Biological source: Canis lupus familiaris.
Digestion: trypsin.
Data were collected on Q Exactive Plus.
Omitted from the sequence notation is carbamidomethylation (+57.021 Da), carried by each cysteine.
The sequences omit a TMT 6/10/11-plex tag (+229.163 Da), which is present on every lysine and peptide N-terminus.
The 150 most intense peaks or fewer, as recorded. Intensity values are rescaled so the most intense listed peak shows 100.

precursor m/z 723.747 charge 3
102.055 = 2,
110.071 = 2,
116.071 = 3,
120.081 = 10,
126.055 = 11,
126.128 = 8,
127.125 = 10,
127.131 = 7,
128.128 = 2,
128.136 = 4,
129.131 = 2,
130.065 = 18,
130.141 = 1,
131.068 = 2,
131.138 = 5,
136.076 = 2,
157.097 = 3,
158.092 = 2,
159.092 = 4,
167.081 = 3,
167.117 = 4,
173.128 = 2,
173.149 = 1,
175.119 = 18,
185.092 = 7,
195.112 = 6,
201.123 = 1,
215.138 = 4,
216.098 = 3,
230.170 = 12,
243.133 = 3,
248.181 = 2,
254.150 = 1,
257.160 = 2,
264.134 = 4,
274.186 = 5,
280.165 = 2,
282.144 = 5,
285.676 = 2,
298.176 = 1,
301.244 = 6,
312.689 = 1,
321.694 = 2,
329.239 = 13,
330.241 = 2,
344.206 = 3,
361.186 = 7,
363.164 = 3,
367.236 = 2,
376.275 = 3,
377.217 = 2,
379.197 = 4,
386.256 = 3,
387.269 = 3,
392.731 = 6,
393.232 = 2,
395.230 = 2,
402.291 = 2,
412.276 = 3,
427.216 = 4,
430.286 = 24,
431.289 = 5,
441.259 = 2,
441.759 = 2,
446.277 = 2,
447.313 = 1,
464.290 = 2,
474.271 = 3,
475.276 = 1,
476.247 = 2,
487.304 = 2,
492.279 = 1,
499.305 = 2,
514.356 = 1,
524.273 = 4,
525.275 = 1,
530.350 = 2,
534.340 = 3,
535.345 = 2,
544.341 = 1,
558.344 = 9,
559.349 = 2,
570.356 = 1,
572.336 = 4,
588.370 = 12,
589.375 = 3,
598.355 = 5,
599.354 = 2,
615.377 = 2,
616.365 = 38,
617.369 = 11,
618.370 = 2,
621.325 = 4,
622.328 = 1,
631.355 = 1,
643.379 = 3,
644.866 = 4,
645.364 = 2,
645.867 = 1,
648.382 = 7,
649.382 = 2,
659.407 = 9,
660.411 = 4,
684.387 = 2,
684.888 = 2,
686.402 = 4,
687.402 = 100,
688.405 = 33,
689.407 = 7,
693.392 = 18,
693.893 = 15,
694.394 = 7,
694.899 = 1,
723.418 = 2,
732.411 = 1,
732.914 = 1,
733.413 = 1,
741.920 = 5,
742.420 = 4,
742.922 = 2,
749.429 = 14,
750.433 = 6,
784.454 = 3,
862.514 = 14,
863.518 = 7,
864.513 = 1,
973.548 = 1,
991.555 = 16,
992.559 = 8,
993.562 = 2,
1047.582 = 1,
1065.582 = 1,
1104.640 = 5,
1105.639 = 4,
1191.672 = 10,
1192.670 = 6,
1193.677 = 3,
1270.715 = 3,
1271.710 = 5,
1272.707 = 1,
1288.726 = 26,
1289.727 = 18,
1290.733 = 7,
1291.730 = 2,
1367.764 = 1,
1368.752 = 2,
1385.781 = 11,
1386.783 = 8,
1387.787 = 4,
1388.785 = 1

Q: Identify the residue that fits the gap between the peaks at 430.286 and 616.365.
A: Difference 186.079, in line with tryptophan (W) (residue mass 186.079).

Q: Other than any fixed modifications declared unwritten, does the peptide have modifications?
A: The answer is no.

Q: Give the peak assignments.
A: 175.119 y1 | 274.186 y2 | 387.269 y3 | 534.340 y4 | 648.382 y5 | 749.429 y6 | 862.514 y7 | 991.555 y8 | 1104.640 y9 | 1191.672 y10 | 1288.726 y11 | 644.866 y11^2 | 1385.781 y12 | 693.392 y12^2 | 741.920 y13^2 | 329.239 b1 | 430.286 b2 | 616.365 b3 | 687.402 b4 | 784.454 b5 | 1065.582 b8 | 158.092 y1-NH3 | 257.160 y2-NH3 | 631.355 y5-NH3 | 973.548 y8-H2O | 1270.715 y11-H2O | 1367.764 y12-H2O | 1368.752 y12-NH3 | 684.387 y12-H2O^2 | 732.914 y13-H2O^2 | 412.276 b2-H2O | 598.355 b3-H2O | 1047.582 b8-H2O | 301.244 a1 | 402.291 a2 | 588.370 a3 | 659.407 a4 | 157.097 internal PS-CO | 167.081 internal PS-H2O | 167.117 internal PP-CO | 173.128 internal SI-CO | 185.092 internal PS | 195.112 internal PP | 201.123 internal SI | 215.138 internal LT | 216.098 internal TN | 243.133 internal IE | 264.134 internal PPS-H2O | 280.165 internal PSI-H2O | 282.144 internal PPS | 298.176 internal PSI | 363.164 internal TNF | 379.197 internal PPPS | 395.230 internal PPSI | 427.216 internal PSIE | 474.271 internal NFLV | 476.247 internal LTNF | 492.279 internal PPPSI | 524.273 internal PPSIE | 621.325 internal PPPSIE | 102.055 imm E | 120.081 imm F | 159.092 imm W | 230.170 cleaved tag | 126.128 tag reporter | 127.125 tag reporter | 127.131 tag reporter | 128.128 tag reporter | 128.136 tag reporter | 129.131 tag reporter | 130.141 tag reporter | 131.138 tag reporter | 330.241 b1 iso1 | 431.289 b2 iso1 | 475.276 internal NFLV iso1 | 525.275 internal PPSIE iso1 | 535.345 y4 iso1 | 589.375 a3 iso1 | 599.354 b3-H2O iso1 | 617.369 b3 iso1 | 618.370 b3 iso2 | 622.328 internal PPPSIE iso1 | 645.364 y11^2 iso1 | 645.867 y11^2 iso2 | 649.382 y5 iso1 | 660.411 a4 iso1 | 684.888 y12-H2O^2 iso1 | 688.405 b4 iso1 | 689.407 b4 iso2 | 693.893 y12^2 iso1 | 694.394 y12^2 iso2 | 694.899 y12^2 iso3 | 733.413 y13-H2O^2 iso1 | 742.420 y13^2 iso1 | 742.922 y13^2 iso2 | 750.433 y6 iso1 | 863.518 y7 iso1 | 992.559 y8 iso1 | 993.562 y8 iso2 | 1105.639 y9 iso1 | 1192.670 y10 iso1 | 1193.677 y10 iso2 | 1271.710 y11-H2O iso1 | 1272.707 y11-H2O iso2 | 1289.727 y11 iso1 | 1290.733 y11 iso2 | 1291.730 y11 iso3 | 1386.783 y12 iso1 | 1387.787 y12 iso2 | 1388.785 y12 iso3

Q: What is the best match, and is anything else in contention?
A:
  VTWAPPPSIELTNFLVR 99%

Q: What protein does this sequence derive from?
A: Fibronectin (FN1, Q28275), residues 1340 to 1356 (other genes whose proteins hold it: 2).

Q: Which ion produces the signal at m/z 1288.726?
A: m/z 1288.726 represents y11, namely the last 11 residues (PSIELTNFLVR), charge 1+.

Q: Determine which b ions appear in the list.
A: b1, b2, b3, b4, b5 and b8.

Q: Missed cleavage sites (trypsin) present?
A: There are none.